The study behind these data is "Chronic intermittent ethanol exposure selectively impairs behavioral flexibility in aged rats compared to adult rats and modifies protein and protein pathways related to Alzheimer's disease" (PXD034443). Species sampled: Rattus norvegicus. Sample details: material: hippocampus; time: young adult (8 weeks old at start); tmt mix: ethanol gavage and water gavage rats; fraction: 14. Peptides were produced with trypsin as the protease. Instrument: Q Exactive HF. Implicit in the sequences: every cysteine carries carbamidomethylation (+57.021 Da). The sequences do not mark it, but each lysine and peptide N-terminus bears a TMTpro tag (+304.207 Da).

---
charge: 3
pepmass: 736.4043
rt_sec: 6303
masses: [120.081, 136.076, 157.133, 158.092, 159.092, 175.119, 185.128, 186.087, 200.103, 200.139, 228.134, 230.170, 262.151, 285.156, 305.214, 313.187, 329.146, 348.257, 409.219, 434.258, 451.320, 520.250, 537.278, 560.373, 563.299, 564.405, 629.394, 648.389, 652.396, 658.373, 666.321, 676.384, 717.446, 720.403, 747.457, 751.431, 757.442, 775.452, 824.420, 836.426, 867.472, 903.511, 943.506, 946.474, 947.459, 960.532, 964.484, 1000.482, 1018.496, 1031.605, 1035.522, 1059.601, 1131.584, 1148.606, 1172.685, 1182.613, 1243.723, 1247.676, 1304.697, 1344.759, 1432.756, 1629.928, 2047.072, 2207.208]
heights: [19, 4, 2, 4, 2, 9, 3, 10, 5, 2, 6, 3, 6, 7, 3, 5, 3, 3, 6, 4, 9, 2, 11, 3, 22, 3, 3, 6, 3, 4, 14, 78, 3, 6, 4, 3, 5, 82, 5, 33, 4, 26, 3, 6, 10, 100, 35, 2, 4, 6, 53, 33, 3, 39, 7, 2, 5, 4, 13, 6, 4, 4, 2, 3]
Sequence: EELVQGVLAQVAEQFSR - near certain, 99%
Modifications: only the fixed ones
Chemical formula: C91[13C]7H160N24[15N]2O31
Error: -0.3 ppm
Intensity explained: 91%
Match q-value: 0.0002
Protein match: High affinity cGMP-specific 3',5'-cyclic phosphodiesterase 9A (Pde9a, Q8QZV1)
Location: 90-106
Observed mass: 2206.191 Da
Residues the ladder does not order: V11-A12
Peak annotations:
- 120.081: imm F
- 157.133: int(LA-CO)
- 158.092: y1-NH3
- 175.119: y1
- 185.128: int(LA)
- 186.087: int(QG)
- 200.103: int(AQ)
- 200.139: int(VQ-CO)
- 228.134: int(VQ)
- 262.151: y2
- 285.156: int(VQG)
- 305.214: cleaved tag
- 313.187: int(LAQ)
- 329.146: int(AEQ)
- 409.219: y3
- 434.258: b1
- 520.250: y4-NH3
- 537.278: y4
- 563.299: b2
- 648.389: a3
- 658.373: b3-H2O
- 666.321: y5
- 676.384: b3
- 747.457: a4
- 757.442: b4-H2O
- 775.452: b4
- 836.426: y7
- 903.511: b5
- 943.506: b6-NH3
- 946.474: y8-H2O
- 947.459: y8-NH3
- 960.532: b6
- 964.484: y8
- 1018.496: y9-NH3
- 1031.605: a7
- 1035.522: y9
- 1059.601: b7
- 1131.584: y10-NH3
- 1148.606: y10
- 1172.685: b8
- 1243.723: b9
- 1247.676: y11
- 1304.697: y12
- 1432.756: y13
- 2207.208: parent